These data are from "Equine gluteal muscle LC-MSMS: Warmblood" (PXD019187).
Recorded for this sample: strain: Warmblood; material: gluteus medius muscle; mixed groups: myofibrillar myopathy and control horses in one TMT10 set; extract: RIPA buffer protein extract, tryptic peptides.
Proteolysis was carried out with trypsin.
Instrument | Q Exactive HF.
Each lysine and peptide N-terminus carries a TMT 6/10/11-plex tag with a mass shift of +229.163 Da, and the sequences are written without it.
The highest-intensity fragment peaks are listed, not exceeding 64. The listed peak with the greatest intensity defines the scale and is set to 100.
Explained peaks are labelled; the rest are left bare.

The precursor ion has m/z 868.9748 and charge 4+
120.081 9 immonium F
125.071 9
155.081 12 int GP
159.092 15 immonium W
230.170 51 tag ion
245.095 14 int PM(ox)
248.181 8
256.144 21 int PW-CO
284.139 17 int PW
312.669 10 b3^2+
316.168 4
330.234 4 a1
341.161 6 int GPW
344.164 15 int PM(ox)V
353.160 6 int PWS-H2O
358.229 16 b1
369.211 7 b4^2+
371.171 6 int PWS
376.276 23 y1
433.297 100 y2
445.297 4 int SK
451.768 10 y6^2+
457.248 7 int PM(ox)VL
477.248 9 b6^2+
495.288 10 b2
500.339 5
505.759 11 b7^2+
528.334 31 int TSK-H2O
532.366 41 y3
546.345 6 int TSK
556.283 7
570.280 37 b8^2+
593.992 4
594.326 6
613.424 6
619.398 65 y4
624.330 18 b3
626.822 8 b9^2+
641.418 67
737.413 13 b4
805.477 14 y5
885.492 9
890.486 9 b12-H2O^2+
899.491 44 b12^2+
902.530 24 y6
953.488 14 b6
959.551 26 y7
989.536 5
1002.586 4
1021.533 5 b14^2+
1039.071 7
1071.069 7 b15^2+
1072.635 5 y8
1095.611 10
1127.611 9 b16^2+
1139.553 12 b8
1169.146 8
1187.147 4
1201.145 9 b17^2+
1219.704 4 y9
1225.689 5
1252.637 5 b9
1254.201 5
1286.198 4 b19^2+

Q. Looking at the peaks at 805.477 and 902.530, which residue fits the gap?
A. Gap: 97.053 | Match: proline (P) | Residue mass: 97.053

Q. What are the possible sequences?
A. QHEITDGEITSKPM(ox)VLFLGPWSVGK
Conf.: confident